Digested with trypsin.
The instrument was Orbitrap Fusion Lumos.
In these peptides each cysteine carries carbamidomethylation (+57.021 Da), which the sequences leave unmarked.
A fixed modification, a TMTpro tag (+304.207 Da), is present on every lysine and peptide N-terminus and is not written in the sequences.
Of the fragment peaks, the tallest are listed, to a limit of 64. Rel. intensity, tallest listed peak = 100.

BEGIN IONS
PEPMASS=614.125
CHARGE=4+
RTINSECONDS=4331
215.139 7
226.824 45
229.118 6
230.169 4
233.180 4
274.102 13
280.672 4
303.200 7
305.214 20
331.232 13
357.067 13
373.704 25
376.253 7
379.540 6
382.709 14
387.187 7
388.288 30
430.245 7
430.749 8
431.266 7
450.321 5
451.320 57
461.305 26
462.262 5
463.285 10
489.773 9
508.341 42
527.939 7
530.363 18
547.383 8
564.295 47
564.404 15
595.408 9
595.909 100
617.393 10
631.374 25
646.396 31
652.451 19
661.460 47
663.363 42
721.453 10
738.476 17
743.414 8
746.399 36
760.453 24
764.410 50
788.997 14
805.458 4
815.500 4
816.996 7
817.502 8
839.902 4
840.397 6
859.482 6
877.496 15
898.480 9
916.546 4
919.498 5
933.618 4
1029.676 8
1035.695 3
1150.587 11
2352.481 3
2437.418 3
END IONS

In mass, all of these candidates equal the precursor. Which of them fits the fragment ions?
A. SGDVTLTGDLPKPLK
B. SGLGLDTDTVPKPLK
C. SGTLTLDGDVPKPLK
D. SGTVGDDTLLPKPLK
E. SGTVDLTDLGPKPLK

A fits best.

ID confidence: 99%
Labelled peaks:
y(1)	451.32
y(2)	564.40
y(3)	661.46
y(3)++	331.23
y(4)++	547.38
y(5)++	595.91
y(6)++	652.45
y(8)++	738.48
y(9)++	789.00
b(3)	564.30
b(4)	663.36
b(5)	764.41
b(6)	877.50
b(9)	1150.59
b(5)-H2O	746.40
b(6)-H2O	859.48
internal TL	215.14
internal DL	229.12
internal TGD	274.10
internal LTGD	387.19
internal PK	530.36
intact tag	305.21